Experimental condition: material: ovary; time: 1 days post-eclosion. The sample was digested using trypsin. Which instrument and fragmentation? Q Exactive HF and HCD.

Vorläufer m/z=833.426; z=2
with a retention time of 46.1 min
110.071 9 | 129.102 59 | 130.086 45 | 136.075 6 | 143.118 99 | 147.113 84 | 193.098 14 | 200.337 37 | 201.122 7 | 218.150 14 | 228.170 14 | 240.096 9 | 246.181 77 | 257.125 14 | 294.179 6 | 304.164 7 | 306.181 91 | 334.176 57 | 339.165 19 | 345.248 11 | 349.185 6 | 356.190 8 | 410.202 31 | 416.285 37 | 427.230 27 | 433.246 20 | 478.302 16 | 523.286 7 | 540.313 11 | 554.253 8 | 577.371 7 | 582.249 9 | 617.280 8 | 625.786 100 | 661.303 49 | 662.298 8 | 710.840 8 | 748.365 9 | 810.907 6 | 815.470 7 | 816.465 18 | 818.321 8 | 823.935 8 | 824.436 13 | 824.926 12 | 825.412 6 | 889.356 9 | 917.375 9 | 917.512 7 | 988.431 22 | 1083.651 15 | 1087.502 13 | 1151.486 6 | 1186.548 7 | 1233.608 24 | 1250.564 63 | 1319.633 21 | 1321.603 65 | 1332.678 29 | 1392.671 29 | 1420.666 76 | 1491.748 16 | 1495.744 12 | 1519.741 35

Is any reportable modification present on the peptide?
Yes; carbamidomethylation on the N-terminus.

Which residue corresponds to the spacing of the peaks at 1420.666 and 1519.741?
Subtraction gives 99.075, which matches the residue mass of valine (V) (99.068).

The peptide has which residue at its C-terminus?
K, lysine.

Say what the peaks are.
147.113 [y1 +K]; 246.181 [y2 +V]; 345.248 [y3 +V]; 416.285 [y4 +A]; 917.512 [y8]; 1233.608 [y11 +NSD]; 1332.678 [y12 +V]; 1495.744 [y13 +Y]; 748.365 [y13²⁺]; 334.176 [b2 +(cam)-IY]; 433.246 [b3 +V]; 1250.564 [b10]; 625.786 [b10²⁺]; 1321.603 [b11 +A]; 661.303 [b11²⁺]; 1420.666 [b12 +V]; 710.840 [b12²⁺]; 1519.741 [b13 +V]; 129.102 [y1-H2O]; 130.086 [y1-NH3]; 228.170 [y2-H2O]; 617.280 [b10-NH3²⁺]; 143.118 [a1]; 306.181 [a2]; 1392.671 [a12]; 1491.748 [a13]; 136.075 [imm. Y]

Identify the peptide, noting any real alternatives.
{"(cam)-IYVNSDRETDAVVK": "high"}

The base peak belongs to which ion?
The m/z 625.786 peak is b10²⁺, meaning the first 10 residues (IYVNSDRETD), charge 2+.